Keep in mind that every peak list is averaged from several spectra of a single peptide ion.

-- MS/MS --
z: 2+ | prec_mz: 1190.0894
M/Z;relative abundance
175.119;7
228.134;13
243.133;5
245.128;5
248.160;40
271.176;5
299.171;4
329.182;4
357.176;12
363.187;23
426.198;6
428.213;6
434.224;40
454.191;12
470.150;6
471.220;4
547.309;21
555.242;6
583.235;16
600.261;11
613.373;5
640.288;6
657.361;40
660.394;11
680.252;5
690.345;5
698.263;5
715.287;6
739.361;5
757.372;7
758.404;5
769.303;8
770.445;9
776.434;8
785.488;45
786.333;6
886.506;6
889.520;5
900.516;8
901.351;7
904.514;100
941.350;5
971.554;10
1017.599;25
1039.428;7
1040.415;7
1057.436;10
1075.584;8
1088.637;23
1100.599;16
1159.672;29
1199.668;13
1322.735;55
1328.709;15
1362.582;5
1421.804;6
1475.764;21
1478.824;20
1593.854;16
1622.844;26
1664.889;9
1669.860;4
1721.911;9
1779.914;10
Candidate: GGLENEDADGVYAALPFLIAN[+0.9840]TK
Posterior probability: 99%
PTMs: deamidation on N21 | Calculated monoisotopic mass: 2378.1642 Da | Source protein: Glutamate synthase [NADPH] small chain (gltD, P09832) | Location: 247-269 | Order not shown by the fragments: G1-L3, P16-F17, T22-K23
Ion assignments:
228.134 → b3
243.133 → int LE
245.128 → int PF
248.160 → y2
329.182 → a4
357.176 → b4
363.187 → y3
434.224 → y4
454.191 → b5-17
471.220 → b5
547.309 → y5
583.235 → b6-17
600.261 → b6
657.361 → int PFLIAN[+0.9840]
660.394 → y6
698.263 → b7-17
715.287 → b7
769.303 → b8-17
786.333 → b8
886.506 → y8-18
901.351 → b9
904.514 → y8
941.350 → b10-17
1017.599 → y9
1039.428 → b11-18
1040.415 → b11-17
1057.436 → b11
1088.637 → y10
1159.672 → y11
1322.735 → y12
1362.582 → b14
1421.804 → y13
1478.824 → y14
1593.854 → y15
1664.889 → y16
1779.914 → y17

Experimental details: The sample is from Escherichia coli. Fragmentation method: HCD.